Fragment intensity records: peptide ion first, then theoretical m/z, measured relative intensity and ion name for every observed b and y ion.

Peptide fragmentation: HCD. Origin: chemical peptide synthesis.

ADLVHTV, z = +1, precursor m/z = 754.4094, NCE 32
187.071 3 b2
219.134 7 y2
300.155 55 b3
356.193 100 y3
399.224 10 b4
455.261 7 y4
536.283 51 b5
568.345 7 y5
637.330 31 b6
683.372 1 y6

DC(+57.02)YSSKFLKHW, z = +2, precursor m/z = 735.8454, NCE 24
205.097 11 y1
276.065 41 b2
342.156 100 y2
439.128 11 b3
470.251 15 y3
516.785 3 y8++
526.160 8 b4
583.335 8 y4
598.317 25 y9++
633.800 75 b10++
678.332 69 y10++
730.404 15 y5
741.287 6 b6
858.498 7 y6
888.356 13 b7
945.531 13 y7
1001.440 25 b8
1032.562 27 y8
1129.535 42 b9
1195.626 14 y9
1266.594 3 b10

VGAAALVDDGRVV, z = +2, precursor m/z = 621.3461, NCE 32
157.097 39 b2
217.155 2 y2
228.134 70 b3
299.171 33 b4
370.208 35 b5
373.256 2 y3
380.203 1 y7++
430.277 50 y4
436.745 2 y8++
483.293 22 b6
513.272 2 b11++
545.304 39 y5
562.807 1 b12++
582.361 2 b7
660.331 75 y6
759.400 100 y7
872.484 74 y8
943.521 53 y9
1014.558 19 y10
1025.537 2 b11
1085.595 5 y11
1142.616 11 y12

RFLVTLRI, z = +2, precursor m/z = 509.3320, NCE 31
132.102 31 y1
288.203 12 y2
417.261 15 b3
431.281 15 y7++
443.785 100 b7++
502.335 13 y4
516.329 48 b4
601.403 40 y5
617.377 76 b5
714.487 55 y6
730.461 60 b6
861.556 80 y7

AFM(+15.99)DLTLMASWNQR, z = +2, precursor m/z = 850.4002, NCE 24
175.119 7 y1
303.178 13 y2
366.148 7 b3
417.220 29 y3
481.175 21 b4
594.259 25 b5
603.300 21 y4
690.332 83 y5
695.307 21 b6
741.347 13 y12++
761.369 94 y6
808.391 23 b7
892.409 100 y7
939.431 14 b8
1005.493 56 y8
1010.469 13 b9
1106.541 81 y9
1219.625 5 y10
1334.652 19 y11

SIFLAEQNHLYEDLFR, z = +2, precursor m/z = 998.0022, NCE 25
175.119 34 y1
201.123 27 b2
322.187 17 y2
348.192 94 b3
435.271 71 y3
461.276 36 b4
532.313 22 b5
550.298 34 y4
603.799 1 y9++
658.835 3 b11++
661.356 17 b6
667.828 7 y10++
679.341 30 y5
723.357 7 b12++
732.349 26 y11++
767.868 46 y12++
780.870 2 b13++
789.414 8 b7
824.410 47 y13++
837.412 1 b14++
842.404 72 y6
897.944 100 y14++
903.457 11 b8
954.486 4 y15++
955.488 51 y7
1040.516 30 b9
1092.547 48 y8
1153.600 34 b10
1206.590 48 y9
1316.663 17 b11
1334.649 41 y10
1445.706 18 b12
1463.691 39 y11
1534.729 38 y12
1560.733 23 b13
1647.812 8 y13
1673.817 6 b14
1794.881 2 y14
1820.885 7 b15

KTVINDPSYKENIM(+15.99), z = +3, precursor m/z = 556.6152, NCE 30
166.053 100 y1
230.150 5 b2
278.676 1 b5++
279.137 13 y2
329.218 11 b3
336.190 3 b6++
384.716 2 b7++
393.180 2 y3
407.194 1 y6++
442.302 15 b4
499.237 29 y8++
522.223 2 y4
556.345 6 b5
638.333 7 b11++
650.318 13 y5
671.372 59 b6
695.354 19 b12++
751.896 12 b13++
813.381 19 y6
855.457 7 b8
900.413 15 y7
997.466 8 y8
1018.520 7 b9
1146.615 2 b10